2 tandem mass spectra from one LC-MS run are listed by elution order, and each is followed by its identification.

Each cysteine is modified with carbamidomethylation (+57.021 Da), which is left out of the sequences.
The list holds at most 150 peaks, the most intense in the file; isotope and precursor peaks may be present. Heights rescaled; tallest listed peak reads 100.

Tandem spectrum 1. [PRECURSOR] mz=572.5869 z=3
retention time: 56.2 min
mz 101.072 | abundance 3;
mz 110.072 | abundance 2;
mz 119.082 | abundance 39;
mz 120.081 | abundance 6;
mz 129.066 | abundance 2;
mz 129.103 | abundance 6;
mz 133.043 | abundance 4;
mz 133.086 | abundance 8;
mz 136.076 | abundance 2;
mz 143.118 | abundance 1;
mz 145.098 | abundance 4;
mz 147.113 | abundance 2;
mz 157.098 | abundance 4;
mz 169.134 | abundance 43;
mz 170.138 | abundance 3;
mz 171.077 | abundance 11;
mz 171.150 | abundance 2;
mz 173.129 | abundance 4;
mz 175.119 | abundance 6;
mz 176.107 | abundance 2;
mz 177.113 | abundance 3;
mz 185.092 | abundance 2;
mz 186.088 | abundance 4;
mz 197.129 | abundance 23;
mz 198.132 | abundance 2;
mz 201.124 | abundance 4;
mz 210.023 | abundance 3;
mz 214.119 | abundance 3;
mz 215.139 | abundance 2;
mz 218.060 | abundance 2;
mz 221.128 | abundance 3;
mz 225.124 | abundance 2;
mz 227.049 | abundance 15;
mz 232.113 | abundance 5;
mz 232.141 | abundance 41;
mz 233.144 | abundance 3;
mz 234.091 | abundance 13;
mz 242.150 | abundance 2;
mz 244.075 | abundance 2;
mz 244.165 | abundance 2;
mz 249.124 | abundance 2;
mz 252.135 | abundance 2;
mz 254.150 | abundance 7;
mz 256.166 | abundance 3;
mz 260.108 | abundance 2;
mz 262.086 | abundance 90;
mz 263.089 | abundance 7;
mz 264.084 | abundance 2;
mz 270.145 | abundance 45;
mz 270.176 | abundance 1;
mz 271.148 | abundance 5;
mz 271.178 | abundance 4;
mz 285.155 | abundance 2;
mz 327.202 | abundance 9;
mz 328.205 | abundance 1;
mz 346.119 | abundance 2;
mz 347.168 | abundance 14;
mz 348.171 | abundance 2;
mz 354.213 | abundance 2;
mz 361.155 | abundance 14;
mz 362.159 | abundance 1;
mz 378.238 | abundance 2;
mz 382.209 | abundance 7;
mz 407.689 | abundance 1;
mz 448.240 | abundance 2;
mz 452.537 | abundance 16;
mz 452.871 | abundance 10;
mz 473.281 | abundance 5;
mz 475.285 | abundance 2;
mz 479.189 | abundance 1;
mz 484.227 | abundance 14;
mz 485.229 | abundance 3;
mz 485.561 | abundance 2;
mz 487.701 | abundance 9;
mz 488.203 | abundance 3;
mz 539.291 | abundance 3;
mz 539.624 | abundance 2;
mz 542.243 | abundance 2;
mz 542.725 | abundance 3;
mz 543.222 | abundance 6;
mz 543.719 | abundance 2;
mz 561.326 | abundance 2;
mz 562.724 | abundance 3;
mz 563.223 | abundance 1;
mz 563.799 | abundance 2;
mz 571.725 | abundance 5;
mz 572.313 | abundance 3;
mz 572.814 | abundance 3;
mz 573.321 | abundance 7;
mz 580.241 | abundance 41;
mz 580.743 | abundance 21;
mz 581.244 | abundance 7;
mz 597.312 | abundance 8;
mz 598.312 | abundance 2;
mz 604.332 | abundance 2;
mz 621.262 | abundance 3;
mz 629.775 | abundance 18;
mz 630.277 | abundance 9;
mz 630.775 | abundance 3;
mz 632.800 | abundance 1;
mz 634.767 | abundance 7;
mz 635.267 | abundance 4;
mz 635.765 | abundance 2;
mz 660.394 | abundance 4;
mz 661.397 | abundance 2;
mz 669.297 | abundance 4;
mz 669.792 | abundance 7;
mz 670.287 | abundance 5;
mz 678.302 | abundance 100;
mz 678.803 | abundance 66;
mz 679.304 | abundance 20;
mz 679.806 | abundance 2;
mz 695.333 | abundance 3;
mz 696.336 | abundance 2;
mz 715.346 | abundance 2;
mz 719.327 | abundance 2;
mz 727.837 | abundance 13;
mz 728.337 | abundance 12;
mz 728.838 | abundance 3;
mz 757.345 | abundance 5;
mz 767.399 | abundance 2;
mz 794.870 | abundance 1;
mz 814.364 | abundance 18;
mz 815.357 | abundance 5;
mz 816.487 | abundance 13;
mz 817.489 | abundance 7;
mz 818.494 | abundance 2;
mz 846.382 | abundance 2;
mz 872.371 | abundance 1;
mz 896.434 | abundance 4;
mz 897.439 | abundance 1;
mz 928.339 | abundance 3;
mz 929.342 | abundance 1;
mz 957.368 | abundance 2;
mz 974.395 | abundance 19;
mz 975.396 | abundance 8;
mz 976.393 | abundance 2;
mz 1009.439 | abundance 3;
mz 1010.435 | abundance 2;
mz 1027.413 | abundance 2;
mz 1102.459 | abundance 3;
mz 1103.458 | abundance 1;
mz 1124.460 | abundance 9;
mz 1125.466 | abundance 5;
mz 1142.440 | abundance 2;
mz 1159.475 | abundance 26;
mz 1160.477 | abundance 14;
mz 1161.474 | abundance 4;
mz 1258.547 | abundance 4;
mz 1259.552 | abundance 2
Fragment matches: y1+ +R (175.119), y2+ +G (232.141), y3+ +D (347.168), y4+ +H (484.227), y5+ +L (597.312), y6+ +C (757.345), y7+ +G (814.364), y7++ (407.689), y8+ +C (974.395), y8++ (487.701), y9+ +Q (1102.459), y10+ +G (1159.475), y10++ (580.241), y11+ +V (1258.547), y11++ (629.775), y12++ +P (678.302), y12+++ (452.537), y13++ +V (727.837), y13+++ (485.561), b2+ +TC (262.086), b3+ +V (361.155), y8-NH3+ (957.368), y8-NH3++ (479.189), y9-H2O++ (542.725), y9-NH3++ (543.222), y10-NH3+ (1142.440), y11-NH3++ (621.262), y12-H2O++ (669.297), y12-NH3++ (669.792), y13-NH3++ (719.327), b2-H2O+ (244.075), a2+ (234.091), internal VG-CO (129.103), internal VG (157.098), internal VP-CO (169.134), internal GQ (186.088), internal VP (197.129), internal CG (218.060), internal CV-CO (232.113), internal PVG (254.150), internal CV (260.108), internal VGQ (285.155), internal GQC (346.119), internal PVGQ (382.209), internal PVGQC (542.243), immonium Q (101.072), immonium H (110.072), immonium C(cam) (133.043), internal VP-CO isotope (170.138), internal VP isotope (198.132), y2+ isotope (233.144), b2+ isotope (263.089), y3+ isotope (348.171), b3+ isotope (362.159), y12+++ isotope (452.871), y4+ isotope (485.229), y8++ isotope (488.203), y9-NH3++ isotope (543.719), y10++ isotope (580.743), y10++ 2nd isotope (581.244), y5+ isotope (598.312), y11++ isotope (630.277), y11++ 2nd isotope (630.775), y12-NH3++ isotope (670.287), y12++ isotope (678.803), y12++ 2nd isotope (679.304), y12++ 3rd isotope (679.806), y13++ isotope (728.337), y13++ 2nd isotope (728.838), y8+ isotope (975.396), y8+ 2nd isotope (976.393), y9+ isotope (1103.458), y10+ isotope (1160.477), y10+ 2nd isotope (1161.474), y11+ isotope (1259.552)
Potential peptides:
* TCVPVGQCGCLHDGR (99%)

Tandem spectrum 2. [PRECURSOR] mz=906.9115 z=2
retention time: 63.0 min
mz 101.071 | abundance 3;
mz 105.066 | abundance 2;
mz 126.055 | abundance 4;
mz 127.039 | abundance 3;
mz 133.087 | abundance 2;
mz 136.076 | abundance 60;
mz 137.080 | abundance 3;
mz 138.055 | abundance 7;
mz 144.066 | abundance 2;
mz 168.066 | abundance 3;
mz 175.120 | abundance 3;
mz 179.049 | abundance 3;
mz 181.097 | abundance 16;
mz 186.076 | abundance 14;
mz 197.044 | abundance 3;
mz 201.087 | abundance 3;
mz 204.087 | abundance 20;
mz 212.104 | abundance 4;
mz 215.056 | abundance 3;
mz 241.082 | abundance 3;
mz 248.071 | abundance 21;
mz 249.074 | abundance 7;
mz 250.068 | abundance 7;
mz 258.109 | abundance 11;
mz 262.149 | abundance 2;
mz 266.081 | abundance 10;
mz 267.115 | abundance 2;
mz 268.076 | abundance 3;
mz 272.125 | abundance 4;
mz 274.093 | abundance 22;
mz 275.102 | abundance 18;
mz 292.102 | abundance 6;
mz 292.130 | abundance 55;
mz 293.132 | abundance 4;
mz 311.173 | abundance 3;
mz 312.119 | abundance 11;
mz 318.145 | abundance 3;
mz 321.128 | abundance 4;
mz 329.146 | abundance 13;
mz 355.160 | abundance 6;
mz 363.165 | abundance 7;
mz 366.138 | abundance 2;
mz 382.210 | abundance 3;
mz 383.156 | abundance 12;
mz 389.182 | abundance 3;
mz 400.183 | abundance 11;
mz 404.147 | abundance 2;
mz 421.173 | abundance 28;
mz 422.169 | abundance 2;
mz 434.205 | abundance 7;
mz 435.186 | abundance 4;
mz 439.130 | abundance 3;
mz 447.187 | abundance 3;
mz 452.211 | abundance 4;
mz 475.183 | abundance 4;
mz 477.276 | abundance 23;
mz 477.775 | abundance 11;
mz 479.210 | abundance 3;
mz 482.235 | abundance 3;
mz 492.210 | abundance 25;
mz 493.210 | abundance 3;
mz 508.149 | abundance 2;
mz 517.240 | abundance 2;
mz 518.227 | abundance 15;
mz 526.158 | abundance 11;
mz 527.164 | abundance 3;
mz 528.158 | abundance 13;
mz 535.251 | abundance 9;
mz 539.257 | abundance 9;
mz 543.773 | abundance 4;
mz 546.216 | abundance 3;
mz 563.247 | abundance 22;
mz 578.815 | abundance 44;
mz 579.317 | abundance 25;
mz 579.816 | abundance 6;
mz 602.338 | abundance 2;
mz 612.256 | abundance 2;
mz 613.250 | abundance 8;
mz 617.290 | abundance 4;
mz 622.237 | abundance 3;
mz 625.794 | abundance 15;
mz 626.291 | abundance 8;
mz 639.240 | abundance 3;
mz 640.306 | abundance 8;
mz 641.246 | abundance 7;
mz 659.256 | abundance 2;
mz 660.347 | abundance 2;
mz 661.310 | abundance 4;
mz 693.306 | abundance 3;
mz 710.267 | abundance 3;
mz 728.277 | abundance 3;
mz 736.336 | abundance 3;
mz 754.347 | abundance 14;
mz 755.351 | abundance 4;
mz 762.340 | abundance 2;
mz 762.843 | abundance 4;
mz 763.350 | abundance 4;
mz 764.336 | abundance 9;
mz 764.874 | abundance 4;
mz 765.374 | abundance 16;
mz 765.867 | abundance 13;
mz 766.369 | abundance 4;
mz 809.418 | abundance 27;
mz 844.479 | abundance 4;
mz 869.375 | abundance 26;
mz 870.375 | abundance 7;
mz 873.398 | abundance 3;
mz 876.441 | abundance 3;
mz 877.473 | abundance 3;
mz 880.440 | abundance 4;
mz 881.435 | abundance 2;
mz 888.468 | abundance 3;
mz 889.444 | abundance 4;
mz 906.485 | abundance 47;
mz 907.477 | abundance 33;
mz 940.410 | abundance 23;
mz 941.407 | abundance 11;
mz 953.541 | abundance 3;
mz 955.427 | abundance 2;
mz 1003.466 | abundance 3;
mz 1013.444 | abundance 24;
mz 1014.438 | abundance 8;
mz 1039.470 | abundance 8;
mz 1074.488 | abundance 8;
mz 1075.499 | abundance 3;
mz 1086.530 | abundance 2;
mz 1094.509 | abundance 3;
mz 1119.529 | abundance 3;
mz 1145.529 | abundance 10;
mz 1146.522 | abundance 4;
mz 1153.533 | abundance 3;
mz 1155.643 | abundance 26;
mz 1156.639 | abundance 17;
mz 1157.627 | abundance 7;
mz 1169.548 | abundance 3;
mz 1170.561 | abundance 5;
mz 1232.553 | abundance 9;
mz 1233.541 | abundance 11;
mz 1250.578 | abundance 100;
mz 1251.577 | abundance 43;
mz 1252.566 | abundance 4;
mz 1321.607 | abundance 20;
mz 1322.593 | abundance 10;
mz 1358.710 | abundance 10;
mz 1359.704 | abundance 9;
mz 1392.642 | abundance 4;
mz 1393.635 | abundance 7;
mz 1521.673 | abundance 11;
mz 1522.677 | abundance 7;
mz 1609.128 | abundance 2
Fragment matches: y5+ (482.235), y6+ +G (539.257), y7+ +T (640.306), y8+ +N (754.347), y9+ +N[Deamidated] (869.375), y9++ (435.186), y10+ +A (940.410), y11+ +V (1039.470), y12+ +N (1153.533), y13+ +P (1250.578), y13++ (625.794), y14+ +A (1321.607), y14++ (661.310), y15+ +A (1392.642), y16+ +E (1521.673), b2+ +YQ (292.130), b3+ +E (421.173), b4+ +A (492.210), b5+ +A (563.247), b8+ +PNV (873.398), y8-H2O+ (736.336), y13-H2O+ (1232.553), y13-NH3+ (1233.541), b2-NH3+ (275.102), b3-NH3+ (404.147), b4-NH3+ (475.183), b5-NH3+ (546.216), a5+ (535.251), internal EA (201.087), internal PN (212.104), internal QE (258.109), internal EAA (272.125), internal PNV (311.173), internal QEA (329.146), internal APNV (382.210), internal QEAA (400.183), immonium Q (101.071), immonium Y (136.076), immonium Y isotope (137.080), b2+ isotope (293.132), b4+ isotope (493.210), y13++ isotope (626.291), y8+ isotope (755.351), y9+ isotope (870.375), y10+ isotope (941.407), y13+ isotope (1251.577), y16+ isotope (1522.677)
Potential peptides:
* YQEAAPNVAN[Deamidated]NTGPHAAS (99%)

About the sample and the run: Taxonomy: Homo sapiens. The sample: material: colorectal tissue, microdissected cells (FFPE); clinical group: adenoma. Fragmented using HCD.